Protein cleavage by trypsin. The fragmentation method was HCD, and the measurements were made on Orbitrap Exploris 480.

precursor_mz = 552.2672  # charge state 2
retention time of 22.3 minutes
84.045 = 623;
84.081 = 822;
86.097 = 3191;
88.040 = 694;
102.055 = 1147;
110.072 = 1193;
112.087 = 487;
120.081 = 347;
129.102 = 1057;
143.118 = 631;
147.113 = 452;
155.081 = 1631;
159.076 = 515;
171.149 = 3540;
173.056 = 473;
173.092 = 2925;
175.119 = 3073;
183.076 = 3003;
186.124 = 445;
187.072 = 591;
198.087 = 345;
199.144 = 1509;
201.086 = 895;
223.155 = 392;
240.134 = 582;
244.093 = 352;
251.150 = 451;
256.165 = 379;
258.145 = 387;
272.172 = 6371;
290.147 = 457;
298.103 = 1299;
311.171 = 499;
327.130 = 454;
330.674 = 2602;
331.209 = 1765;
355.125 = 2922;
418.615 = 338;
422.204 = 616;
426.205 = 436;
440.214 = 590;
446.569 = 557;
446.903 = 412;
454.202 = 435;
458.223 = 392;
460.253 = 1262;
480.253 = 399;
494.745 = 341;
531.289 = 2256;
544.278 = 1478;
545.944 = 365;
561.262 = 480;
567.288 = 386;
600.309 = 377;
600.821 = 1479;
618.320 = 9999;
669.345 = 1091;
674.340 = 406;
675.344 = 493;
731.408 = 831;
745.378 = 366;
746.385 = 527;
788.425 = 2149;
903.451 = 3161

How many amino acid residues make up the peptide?
Peptide length = 11 residues.

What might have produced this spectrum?
EADGLSAEGVR
Assignment confidence: confident, 99%
Lower-ranked matches: none

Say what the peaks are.
175.119 y1, 331.209 y3, 460.253 y4, 531.289 y5, 618.320 y6, 731.408 y7, 788.425 y8, 903.451 y9, 201.086 b2, 600.309 y6-H2O, 183.076 b2-H2O, 298.103 b3-H2O, 355.125 b4-H2O, 102.055 a1, 173.092 a2, 159.076 internal SA, 173.056 internal DG, 187.072 internal AD, 240.134 internal GLS-H2O, 244.093 internal ADG, 258.145 internal GLS, 84.045 immonium E-H2O, 86.097 immonium L/I, 88.040 immonium D, 112.087 immonium R-NH3

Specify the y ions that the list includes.
y1, y3, y4, y5, y6, y7, y8 and y9.

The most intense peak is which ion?
m/z 618.320 is y6: the last 6 residues (SAEGVR), charge 1+.